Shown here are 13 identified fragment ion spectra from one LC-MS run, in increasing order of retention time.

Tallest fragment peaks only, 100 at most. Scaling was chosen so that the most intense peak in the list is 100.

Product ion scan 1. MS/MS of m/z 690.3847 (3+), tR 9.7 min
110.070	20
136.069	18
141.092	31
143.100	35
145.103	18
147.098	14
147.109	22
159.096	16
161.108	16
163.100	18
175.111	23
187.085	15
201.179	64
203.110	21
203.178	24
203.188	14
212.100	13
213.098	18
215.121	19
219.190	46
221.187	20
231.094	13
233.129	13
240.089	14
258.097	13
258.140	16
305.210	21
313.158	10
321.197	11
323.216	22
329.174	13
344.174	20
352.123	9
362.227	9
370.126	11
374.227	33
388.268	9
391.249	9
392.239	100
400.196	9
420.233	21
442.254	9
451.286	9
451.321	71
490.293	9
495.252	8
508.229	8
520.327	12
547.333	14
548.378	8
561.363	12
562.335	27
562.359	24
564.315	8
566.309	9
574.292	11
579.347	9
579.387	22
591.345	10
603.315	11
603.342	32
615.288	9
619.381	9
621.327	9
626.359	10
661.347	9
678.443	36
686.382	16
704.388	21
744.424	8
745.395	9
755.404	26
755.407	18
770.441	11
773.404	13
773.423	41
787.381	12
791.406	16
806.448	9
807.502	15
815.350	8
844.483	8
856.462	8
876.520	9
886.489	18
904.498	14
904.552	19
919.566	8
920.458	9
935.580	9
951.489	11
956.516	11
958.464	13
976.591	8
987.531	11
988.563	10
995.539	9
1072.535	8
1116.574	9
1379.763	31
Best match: (+304.21)-SPNTSLTEQEVQK(+304.21)
Reliability: very high
PTMs: an iTRAQ 8-plex tag on the N-terminus and an iTRAQ 8-plex tag on K13
Precursor mass error: +2.9 ppm
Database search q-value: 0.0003
Protein match: 4-coumarate--CoA ligase-like (Ahy_A03g016939, A0A445E4U5)
Marked peaks: 451.321 = y1+ | 579.387 = y2+ | 678.443 = y3+ | 807.502 = y4+ | 392.239 = b1+ | 603.342 = b3+ | 704.388 = b4+ | 791.406 = b5+ | 904.498 = b6+ | 561.363 = y2-H2O+ | 562.359 = y2-NH3+ | 686.382 = b4-H2O+ | 773.404 = b5-H2O+ | 886.489 = b6-H2O+ | 987.531 = b7-H2O+ | 1116.574 = b8-H2O+ | 305.210 = cleaved tag

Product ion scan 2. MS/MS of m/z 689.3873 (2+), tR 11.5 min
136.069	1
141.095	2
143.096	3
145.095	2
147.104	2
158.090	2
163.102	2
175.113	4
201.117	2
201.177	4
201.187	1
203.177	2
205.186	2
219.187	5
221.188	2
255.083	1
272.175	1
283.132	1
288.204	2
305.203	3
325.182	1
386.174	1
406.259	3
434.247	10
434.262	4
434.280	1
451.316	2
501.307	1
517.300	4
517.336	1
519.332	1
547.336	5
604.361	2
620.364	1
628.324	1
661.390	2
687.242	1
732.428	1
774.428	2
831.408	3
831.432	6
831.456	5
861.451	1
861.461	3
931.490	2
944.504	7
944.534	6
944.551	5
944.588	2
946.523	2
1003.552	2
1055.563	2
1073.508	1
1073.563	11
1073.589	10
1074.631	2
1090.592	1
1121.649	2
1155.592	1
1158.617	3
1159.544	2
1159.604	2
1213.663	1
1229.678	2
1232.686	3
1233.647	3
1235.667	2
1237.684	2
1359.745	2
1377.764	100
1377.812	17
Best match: (+304.21)-EIGGAEAASLR
Reliability: high
PTMs: an iTRAQ 8-plex tag on the N-terminus
Precursor mass error: +2.5 ppm
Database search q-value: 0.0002
Marked peaks: 288.204 = y2+ | 517.300 = y5+ | 831.432 = y9+ | 944.504 = y10+ | 434.262 = b1+ | 547.336 = b2+ | 604.361 = b3+ | 661.390 = b4+ | 732.428 = b5+ | 861.461 = b6+ | 1003.552 = b8+ | 158.090 = y1-NH3+ | 406.259 = a1+ | 1377.764 = parent+

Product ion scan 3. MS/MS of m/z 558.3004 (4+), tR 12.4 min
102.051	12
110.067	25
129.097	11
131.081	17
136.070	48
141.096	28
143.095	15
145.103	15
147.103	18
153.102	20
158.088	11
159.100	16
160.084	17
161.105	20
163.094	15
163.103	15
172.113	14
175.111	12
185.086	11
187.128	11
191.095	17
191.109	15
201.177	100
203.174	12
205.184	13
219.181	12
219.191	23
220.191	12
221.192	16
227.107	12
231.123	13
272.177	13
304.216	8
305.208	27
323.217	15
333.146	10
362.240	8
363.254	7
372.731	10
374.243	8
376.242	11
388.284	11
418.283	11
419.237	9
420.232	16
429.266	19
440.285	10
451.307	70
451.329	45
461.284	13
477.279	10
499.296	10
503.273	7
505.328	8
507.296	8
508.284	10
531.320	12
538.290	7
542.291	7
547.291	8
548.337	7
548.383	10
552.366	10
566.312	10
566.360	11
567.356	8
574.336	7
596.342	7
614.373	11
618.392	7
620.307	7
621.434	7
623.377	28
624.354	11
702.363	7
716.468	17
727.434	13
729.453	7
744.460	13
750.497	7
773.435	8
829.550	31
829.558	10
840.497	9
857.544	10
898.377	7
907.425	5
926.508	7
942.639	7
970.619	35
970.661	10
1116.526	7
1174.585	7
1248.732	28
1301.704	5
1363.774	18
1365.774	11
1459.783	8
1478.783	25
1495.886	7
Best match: (+304.21)-SRPVILYDDDEGDK(+304.21)
Reliability: high
PTMs: an iTRAQ 8-plex tag on the N-terminus and an iTRAQ 8-plex tag on K14
Precursor mass error: -0.6 ppm
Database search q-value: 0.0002
Marked peaks: 623.377 = y3+ | 548.337 = b2+ | 744.460 = b4+ | 372.731 = b4++ | 857.544 = b5+ | 970.619 = b6+ | 567.356 = b7++ | 1248.732 = b8+ | 1363.774 = b9+ | 1478.783 = b10+ | 531.320 = b2-NH3+ | 727.434 = b4-NH3+ | 716.468 = a4+ | 829.558 = a5+ | 942.639 = a6+

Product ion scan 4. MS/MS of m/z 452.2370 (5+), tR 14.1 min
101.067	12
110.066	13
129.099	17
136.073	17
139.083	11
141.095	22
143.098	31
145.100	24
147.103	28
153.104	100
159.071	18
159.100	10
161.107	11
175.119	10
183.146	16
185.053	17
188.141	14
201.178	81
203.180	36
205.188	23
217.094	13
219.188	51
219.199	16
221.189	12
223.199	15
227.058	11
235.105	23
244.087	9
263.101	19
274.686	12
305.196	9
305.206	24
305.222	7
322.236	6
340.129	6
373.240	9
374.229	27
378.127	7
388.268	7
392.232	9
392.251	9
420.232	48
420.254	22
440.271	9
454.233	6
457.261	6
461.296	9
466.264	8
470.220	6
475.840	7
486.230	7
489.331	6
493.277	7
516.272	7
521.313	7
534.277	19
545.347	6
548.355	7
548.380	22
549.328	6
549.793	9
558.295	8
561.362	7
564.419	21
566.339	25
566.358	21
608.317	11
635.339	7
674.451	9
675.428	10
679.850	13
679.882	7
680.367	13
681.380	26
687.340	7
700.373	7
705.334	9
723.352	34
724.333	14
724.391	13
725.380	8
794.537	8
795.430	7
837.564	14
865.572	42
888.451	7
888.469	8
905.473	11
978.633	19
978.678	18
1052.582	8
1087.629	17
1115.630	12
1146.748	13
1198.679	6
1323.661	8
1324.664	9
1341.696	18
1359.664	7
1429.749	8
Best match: (+304.21)-DNTNRPIQDAFDDK(+304.21)
Reliability: high
PTMs: an iTRAQ 8-plex tag on the N-terminus and an iTRAQ 8-plex tag on K14
Precursor mass error: -4.9 ppm
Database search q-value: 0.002
Marked peaks: 566.339 = y2+ | 681.380 = y3+ | 420.232 = b1+ | 534.277 = b2+ | 635.339 = b3+ | 905.473 = b5+ | 1115.630 = b7+ | 679.850 = b9++ | 1429.749 = b10+ | 549.328 = y2-NH3+ | 516.272 = b2-H2O+ | 888.451 = b5-NH3+ | 549.793 = b7-NH3++ | 1341.696 = b9-NH3+ | 392.251 = a1+

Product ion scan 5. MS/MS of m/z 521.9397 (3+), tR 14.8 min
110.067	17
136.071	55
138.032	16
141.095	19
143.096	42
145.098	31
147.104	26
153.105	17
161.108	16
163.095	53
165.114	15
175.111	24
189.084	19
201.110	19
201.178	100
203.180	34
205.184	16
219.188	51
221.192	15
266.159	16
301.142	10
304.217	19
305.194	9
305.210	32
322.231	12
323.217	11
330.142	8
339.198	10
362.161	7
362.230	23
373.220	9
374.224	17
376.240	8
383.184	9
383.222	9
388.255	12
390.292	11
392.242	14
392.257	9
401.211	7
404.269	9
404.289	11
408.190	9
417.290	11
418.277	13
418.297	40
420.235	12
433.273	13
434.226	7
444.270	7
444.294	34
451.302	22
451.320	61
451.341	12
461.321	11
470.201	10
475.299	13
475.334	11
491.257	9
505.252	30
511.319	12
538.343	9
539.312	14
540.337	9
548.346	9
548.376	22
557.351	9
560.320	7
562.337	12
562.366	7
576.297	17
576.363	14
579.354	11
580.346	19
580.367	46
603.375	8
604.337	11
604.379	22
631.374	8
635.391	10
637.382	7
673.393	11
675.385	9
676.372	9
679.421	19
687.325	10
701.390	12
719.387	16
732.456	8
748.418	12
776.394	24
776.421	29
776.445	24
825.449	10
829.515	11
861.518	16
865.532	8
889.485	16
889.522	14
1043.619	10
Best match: (+304.21)-SFATGGYAAMQR
Reliability: high
PTMs: an iTRAQ 8-plex tag on the N-terminus
Precursor mass error: +9.9 ppm
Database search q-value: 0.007
Marked peaks: 434.226 = y3+ | 505.252 = y4+ | 576.297 = y5+ | 392.242 = b1+ | 539.312 = b2+ | 825.449 = b6+ | 511.319 = a2+

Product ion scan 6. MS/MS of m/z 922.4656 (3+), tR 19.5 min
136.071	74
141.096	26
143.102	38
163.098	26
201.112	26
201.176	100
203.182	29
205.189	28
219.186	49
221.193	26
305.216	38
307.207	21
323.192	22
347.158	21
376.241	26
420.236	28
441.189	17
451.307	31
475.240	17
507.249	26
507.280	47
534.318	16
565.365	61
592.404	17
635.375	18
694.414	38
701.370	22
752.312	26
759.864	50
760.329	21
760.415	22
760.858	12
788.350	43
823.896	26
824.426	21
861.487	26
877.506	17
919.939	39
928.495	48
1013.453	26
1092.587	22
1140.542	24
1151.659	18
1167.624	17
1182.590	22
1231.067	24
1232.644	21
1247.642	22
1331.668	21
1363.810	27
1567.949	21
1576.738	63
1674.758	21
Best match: (+304.21)-SDYREEVYGDGVYAYEGGK(+304.21)
Reliability: high
PTMs: an iTRAQ 8-plex tag on the N-terminus and an iTRAQ 8-plex tag on K19
Precursor mass error: +11.1 ppm
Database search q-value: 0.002
Marked peaks: 565.365 = y3+ | 694.414 = y4+ | 928.495 = y6+ | 1247.642 = y9+ | 507.280 = b2+ | 759.864 = b10++ | 788.350 = b11++ | 1674.758 = b12+ | 420.236 = y5-H2O++

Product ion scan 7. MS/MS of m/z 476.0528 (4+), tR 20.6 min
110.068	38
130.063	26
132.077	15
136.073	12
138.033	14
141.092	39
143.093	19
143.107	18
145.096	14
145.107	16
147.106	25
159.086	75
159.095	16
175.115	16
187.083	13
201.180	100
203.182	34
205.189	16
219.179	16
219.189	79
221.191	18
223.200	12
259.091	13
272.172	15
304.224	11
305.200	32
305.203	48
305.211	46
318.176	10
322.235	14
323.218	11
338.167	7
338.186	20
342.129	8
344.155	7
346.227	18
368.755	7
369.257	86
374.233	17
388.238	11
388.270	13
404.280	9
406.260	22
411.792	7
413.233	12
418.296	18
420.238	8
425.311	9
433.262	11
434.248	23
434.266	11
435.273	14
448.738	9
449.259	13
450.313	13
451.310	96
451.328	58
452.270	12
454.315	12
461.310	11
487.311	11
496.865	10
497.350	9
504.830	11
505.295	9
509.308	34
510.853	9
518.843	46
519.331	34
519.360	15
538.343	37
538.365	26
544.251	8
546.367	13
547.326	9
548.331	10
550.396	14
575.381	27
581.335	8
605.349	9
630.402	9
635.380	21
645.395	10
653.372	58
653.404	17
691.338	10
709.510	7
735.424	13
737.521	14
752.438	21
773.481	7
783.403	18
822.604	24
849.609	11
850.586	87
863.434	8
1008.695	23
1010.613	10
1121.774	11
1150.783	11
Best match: (+304.21)-K(+304.21)IWLVDSK(+304.21)
Reliability: very high
PTMs: an iTRAQ 8-plex tag on the N-terminus, an iTRAQ 8-plex tag on K1 and an iTRAQ 8-plex tag on K8
Precursor mass error: -4.9 ppm
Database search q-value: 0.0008
Marked peaks: 451.310 = y1+ | 538.343 = y2+ | 653.372 = y3+ | 752.438 = y4+ | 433.262 = y5++ | 737.521 = b1+ | 369.257 = b1++ | 850.586 = b2+ | 518.843 = b3++ | 575.381 = b4++ | 735.424 = y4-NH3+ | 709.510 = a1+ | 822.604 = a2+ | 1008.695 = a3+ | 305.211 = cleaved tag

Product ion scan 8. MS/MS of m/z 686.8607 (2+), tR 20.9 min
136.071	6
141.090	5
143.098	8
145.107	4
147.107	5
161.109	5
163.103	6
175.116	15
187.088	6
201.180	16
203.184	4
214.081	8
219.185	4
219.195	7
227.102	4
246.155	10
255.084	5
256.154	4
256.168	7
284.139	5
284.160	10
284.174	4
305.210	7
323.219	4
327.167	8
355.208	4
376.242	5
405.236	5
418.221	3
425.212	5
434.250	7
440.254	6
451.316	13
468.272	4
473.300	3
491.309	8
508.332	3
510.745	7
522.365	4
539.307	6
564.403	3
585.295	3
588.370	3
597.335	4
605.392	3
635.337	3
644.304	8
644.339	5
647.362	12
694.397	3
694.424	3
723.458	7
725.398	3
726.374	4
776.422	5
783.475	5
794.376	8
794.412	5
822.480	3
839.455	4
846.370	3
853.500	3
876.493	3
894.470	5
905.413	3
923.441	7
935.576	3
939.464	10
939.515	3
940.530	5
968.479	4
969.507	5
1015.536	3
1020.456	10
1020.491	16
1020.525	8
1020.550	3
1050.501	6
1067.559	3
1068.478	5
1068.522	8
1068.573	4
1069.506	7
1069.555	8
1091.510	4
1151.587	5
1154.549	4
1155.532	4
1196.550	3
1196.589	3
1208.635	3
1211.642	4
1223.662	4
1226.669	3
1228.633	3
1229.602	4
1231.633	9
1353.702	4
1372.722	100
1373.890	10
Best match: (+304.21)-EYELEVMR
Reliability: high
PTMs: an iTRAQ 8-plex tag on the N-terminus
Precursor mass error: +4.2 ppm
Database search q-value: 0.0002
Marked peaks: 175.116 = y1+ | 647.362 = y5+ | 939.464 = y7+ | 434.250 = b1+ | 726.374 = b3+ | 839.455 = b4+ | 968.479 = b5+ | 1067.559 = b6+ | 1372.722 = parent+

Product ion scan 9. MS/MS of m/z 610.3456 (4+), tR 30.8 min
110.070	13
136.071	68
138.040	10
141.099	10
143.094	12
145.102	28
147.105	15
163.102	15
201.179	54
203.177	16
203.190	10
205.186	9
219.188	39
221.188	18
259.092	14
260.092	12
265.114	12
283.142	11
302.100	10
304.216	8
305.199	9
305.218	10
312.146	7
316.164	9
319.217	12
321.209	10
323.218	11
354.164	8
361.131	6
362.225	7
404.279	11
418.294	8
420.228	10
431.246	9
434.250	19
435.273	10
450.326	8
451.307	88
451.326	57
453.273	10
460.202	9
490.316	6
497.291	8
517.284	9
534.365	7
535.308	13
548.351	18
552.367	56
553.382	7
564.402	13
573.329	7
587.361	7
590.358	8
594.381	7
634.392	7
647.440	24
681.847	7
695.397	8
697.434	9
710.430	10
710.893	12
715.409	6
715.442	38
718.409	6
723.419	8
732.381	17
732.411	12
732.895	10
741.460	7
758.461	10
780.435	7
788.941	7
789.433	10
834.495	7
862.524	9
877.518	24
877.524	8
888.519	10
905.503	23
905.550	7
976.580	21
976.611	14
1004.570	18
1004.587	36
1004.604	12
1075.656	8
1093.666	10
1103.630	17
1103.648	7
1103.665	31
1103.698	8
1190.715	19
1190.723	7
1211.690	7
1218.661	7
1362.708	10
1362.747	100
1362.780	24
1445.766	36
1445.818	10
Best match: (+304.21)-ERPAFVVSGDTLFYTK(+304.21)
Reliability: very high
PTMs: an iTRAQ 8-plex tag on the N-terminus and an iTRAQ 8-plex tag on K16
Precursor mass error: +2.7 ppm
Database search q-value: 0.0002
Marked peaks: 451.326 = y1+ | 552.367 = y2+ | 715.442 = y3+ | 434.250 = b1+ | 590.358 = b2+ | 758.461 = b4+ | 905.503 = b5+ | 1004.587 = b6+ | 1103.648 = b7+ | 1362.747 = b10+ | 732.381 = b11++ | 788.941 = b12++ | 534.365 = y2-H2O+ | 573.329 = b2-NH3+ | 1445.766 = b11-H2O+ | 780.435 = b12-NH3++ | 877.524 = a5+ | 1075.656 = a7+ | 316.164 = int. PAF

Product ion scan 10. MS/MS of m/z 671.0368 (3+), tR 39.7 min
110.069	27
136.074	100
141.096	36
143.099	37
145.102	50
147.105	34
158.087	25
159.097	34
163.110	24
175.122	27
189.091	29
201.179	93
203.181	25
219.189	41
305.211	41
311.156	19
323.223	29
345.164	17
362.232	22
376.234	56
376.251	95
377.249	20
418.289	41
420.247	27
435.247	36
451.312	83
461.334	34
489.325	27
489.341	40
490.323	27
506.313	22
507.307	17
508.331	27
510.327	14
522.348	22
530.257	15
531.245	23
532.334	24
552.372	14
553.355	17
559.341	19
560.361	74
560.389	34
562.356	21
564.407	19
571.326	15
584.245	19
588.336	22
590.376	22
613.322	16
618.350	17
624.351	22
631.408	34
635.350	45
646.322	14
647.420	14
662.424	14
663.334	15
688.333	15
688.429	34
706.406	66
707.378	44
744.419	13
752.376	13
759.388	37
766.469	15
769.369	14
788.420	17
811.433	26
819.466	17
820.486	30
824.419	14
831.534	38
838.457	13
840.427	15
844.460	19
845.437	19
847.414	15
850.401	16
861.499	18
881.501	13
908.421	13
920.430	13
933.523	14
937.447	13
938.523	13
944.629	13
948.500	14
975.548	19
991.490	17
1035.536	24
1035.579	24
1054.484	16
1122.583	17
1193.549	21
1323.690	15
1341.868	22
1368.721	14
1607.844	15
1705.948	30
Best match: (+304.21)-AIAQSNSSEIAEALFR
Reliability: very high
PTMs: an iTRAQ 8-plex tag on the N-terminus
Precursor mass error: +9.8 ppm
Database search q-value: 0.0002
Protein match: Zinc finger ZPR1-type domain-containing protein (Ahy_A04g020243, A0A445DHB3)
Marked peaks: 175.122 = y1+ | 506.313 = y4+ | 635.350 = y5+ | 819.466 = y7+ | 948.500 = y8+ | 1035.536 = y9+ | 1122.583 = y10+ | 376.251 = b1+ | 489.341 = b2+ | 560.361 = b3+ | 688.429 = b4+ | 461.334 = a2+ | 305.211 = cleaved tag

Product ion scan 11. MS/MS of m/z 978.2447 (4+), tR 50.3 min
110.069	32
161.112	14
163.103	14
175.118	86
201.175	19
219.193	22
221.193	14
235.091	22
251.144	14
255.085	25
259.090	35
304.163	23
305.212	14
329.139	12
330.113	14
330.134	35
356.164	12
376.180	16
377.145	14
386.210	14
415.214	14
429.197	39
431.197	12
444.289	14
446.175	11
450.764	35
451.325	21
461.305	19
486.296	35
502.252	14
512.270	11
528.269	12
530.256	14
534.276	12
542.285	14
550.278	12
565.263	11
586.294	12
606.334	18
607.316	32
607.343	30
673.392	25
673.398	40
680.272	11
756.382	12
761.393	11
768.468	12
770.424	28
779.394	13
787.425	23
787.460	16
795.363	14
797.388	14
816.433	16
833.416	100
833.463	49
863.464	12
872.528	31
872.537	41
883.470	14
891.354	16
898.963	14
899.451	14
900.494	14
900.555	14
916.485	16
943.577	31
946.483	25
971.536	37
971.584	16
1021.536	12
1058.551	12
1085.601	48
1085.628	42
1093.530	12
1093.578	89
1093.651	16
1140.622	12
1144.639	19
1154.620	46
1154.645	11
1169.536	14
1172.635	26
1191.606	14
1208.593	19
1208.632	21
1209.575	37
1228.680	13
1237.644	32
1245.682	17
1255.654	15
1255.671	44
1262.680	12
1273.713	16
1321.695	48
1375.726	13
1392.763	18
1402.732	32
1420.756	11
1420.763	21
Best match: (+304.21)-RPDNLANSTFFNDINAQDNHLDFLPEGFVER
Reliability: very high
PTMs: an iTRAQ 8-plex tag on the N-terminus
Precursor mass error: +12.1 ppm
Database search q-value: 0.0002
Protein match: Glycosyltransferase (Ahy_A04g017640, A0A445DBM1)
Marked peaks: 175.118 = y1+ | 304.163 = y2+ | 607.316 = y5+ | 833.416 = y7+ | 946.483 = y8+ | 1093.578 = y9+ | 1208.593 = y10+ | 1321.695 = y11+ | 461.305 = b1+ | 673.392 = b3+ | 787.425 = b4+ | 450.764 = b5++ | 1085.601 = b7+ | 1172.635 = b8+ | 1420.756 = b10+ | 898.963 = b13++ | 386.210 = y3-NH3+ | 770.424 = b4-NH3+ | 1154.620 = b8-H2O+ | 1255.671 = b9-H2O+ | 1402.732 = b10-H2O+ | 1144.639 = a8+ | 1392.763 = a10+ | 377.145 = int. FND | 110.069 = immonium H | 305.212 = cleaved tag

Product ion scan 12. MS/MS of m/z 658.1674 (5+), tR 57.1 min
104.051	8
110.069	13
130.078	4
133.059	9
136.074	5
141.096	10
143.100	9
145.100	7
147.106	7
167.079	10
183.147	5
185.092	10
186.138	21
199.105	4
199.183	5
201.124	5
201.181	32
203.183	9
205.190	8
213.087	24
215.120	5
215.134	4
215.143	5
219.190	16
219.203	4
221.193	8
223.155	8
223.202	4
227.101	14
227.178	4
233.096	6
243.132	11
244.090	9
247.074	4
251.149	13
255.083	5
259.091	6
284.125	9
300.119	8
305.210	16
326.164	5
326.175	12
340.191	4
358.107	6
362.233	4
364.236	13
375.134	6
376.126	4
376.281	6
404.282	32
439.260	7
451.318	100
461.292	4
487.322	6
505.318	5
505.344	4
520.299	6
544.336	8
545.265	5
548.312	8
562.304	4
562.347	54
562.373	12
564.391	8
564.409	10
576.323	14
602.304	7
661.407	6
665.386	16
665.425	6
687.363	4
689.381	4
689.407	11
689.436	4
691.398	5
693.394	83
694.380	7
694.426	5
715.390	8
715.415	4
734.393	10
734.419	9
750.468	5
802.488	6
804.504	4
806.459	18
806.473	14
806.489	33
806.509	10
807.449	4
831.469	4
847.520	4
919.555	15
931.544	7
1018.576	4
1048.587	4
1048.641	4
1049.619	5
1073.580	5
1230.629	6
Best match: (+304.21)-VTGMLLEMDQPEVLHLIESPDALK(+304.21)
Reliability: high
PTMs: an iTRAQ 8-plex tag on the N-terminus and an iTRAQ 8-plex tag on K24
Precursor mass error: +5.8 ppm
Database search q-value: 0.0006
Marked peaks: 451.318 = y1+ | 564.409 = y2+ | 750.468 = y4+ | 847.520 = y5+ | 404.282 = b1+ | 562.347 = b3+ | 693.394 = b4+ | 806.473 = b5+ | 919.555 = b6+ | 1048.587 = b7+ | 487.322 = b2-H2O+ | 544.336 = b3-H2O+ | 376.281 = a1+ | 284.125 = int. PDA | 300.119 = int. SPD | 364.236 = int. LHL | 375.134 = int. MDQ | 104.051 = immonium M | 110.069 = immonium H

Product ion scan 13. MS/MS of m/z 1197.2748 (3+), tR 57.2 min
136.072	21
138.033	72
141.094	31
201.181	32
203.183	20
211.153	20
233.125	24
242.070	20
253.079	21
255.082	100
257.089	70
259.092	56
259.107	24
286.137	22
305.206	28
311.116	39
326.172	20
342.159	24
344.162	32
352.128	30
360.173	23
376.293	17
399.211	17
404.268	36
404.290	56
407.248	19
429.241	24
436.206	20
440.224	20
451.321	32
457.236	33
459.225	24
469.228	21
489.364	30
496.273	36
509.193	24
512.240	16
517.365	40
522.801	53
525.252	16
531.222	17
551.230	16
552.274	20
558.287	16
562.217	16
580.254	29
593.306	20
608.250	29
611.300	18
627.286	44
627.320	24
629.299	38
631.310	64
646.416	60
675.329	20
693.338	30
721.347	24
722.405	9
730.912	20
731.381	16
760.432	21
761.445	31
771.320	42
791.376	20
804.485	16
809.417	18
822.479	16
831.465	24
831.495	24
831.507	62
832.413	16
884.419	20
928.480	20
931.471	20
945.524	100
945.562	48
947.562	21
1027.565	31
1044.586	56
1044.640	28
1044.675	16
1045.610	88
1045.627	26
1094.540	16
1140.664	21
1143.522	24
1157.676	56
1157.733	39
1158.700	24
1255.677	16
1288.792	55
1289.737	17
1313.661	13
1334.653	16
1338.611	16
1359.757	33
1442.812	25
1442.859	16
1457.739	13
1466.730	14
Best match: (+304.21)-VIENANVIMATYEDPLLGDC(+57.02)QVYPEK(+304.21)
Reliability: high
PTMs: an iTRAQ 8-plex tag on the N-terminus, carbamidomethylation on C20 and an iTRAQ 8-plex tag on K26
Precursor mass error: -7.8 ppm
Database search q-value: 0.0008
Marked peaks: 451.321 = y1+ | 517.365 = b2+ | 646.416 = b3+ | 831.495 = b5+ | 945.524 = b6+ | 1044.586 = b7+ | 1157.676 = b8+ | 1359.757 = b10+ | 822.479 = y4-H2O+ | 1027.565 = b7-NH3+ | 1140.664 = b8-NH3+ | 1442.812 = b11-H2O+ | 376.293 = a1+ | 489.364 = a2+

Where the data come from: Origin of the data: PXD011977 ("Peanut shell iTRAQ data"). Source organism: Arachis hypogaea. Digestion of the proteins employed trypsin. Source instrument: TripleTOF 5600.